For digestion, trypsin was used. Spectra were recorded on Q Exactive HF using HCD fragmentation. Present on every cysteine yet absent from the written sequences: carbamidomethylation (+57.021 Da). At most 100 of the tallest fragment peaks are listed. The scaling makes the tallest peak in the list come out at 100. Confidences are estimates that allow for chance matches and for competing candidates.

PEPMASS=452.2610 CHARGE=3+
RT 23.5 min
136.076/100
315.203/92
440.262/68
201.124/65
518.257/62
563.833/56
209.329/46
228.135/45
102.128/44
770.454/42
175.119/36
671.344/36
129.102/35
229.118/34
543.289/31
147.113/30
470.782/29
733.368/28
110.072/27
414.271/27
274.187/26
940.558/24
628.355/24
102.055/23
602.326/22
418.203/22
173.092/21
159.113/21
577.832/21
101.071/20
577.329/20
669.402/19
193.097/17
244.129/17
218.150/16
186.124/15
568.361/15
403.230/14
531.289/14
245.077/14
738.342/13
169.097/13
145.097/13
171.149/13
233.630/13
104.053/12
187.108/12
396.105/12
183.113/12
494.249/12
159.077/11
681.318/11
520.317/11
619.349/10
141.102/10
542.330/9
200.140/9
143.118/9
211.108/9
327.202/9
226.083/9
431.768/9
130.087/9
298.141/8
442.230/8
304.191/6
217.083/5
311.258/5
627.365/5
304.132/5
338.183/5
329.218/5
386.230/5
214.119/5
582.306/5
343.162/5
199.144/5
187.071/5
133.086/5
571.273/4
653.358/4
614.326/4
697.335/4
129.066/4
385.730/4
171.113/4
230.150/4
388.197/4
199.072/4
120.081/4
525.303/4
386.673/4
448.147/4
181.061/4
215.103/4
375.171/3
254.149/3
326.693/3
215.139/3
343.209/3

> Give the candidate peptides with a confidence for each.
#1 VESVGLTTKPPAR	0.99

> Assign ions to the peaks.
102.055 immonium E, 175.119 y1, 201.124 a2, 211.108 b2-18, 229.118 b2, 244.129 int. SVG, 298.141 b3-18, 326.693 y6-17^2, 343.209 y3, 385.730 y7^2, 440.262 y4, 470.782 y9^2, 520.317 y10^2, 563.833 y11^2, 568.361 y5, 619.349 y12-18^2, 628.355 y12^2, 669.402 y6, 770.454 y7, 940.558 y9
Probable co-eluting peptide: INVDENQQVPAK [z=3] - 147.113 y1, 218.150 y2, 228.135 b2, 315.203 y3, 327.202 b3, 414.271 y4, 442.230 b4, 542.330 y5, 571.273 b5